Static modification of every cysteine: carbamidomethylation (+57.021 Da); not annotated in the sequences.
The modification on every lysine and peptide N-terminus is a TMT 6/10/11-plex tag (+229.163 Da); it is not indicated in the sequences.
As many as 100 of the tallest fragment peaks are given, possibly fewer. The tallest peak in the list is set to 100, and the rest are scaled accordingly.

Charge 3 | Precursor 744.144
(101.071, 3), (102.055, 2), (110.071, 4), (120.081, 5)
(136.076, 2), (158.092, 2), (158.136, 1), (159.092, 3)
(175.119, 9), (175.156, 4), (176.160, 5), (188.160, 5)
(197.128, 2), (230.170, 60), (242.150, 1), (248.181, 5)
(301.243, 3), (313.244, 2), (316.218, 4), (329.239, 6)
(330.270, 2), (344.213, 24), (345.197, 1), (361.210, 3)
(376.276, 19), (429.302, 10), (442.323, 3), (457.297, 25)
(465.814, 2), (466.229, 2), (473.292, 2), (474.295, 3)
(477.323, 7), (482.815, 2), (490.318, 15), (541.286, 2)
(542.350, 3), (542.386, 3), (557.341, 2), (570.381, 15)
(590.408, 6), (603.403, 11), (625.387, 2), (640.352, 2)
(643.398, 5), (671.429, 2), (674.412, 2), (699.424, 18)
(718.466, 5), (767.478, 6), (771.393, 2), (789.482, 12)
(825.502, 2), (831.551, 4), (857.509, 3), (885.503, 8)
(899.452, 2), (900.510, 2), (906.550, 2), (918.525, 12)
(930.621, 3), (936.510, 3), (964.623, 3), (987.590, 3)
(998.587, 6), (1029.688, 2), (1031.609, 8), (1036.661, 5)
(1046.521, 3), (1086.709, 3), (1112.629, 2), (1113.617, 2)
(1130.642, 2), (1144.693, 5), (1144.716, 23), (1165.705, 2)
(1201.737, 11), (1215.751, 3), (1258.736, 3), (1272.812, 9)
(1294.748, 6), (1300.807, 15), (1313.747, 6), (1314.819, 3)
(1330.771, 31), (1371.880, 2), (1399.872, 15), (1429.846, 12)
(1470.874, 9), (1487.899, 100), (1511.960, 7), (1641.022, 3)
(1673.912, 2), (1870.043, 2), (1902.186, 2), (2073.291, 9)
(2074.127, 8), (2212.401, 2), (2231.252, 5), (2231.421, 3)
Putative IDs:
#1 VLMKVDGVVIQLTK, 99%
PTMs: only the fixed ones | Elemental formula: C94[13C]12H187N20[15N]3O25S | Calculated mass: 2229.4103 Da | Bonds covered: 12 of 13 | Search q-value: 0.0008 | From protein: Mucin-5AC (MUC5AC, P98088) | Residues: 136-149 | Organism: Homo sapiens
Annotation:
  101.071 Q immonium
  230.170 cleaved tag
  301.243 a1
  329.239 b1
  376.276 y1
  442.323 b2
  457.297 b4-NH3++
  465.814 b4++
  477.323 y2
  590.408 y3
  718.466 y4
  831.551 y5
  930.621 b4
  1029.688 b5
  1086.709 y8
  1144.716 b6
  1201.737 b7
  1272.812 a8
  1300.807 b8
  1371.880 a9
  1399.872 b9
  1641.022 b11
  1902.186 y13

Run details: Origin (species): Homo sapiens. Sample details: material: esophageal biopsy; multiplexed: Barrett's esophagus, paired adjacent normal and non-Barrett's control biopsies. Digestion protease: trypsin. Instrument = Q Exactive HF-X. Where isotope peaks gave a fragment's charge, it was converted to its singly charged m/z.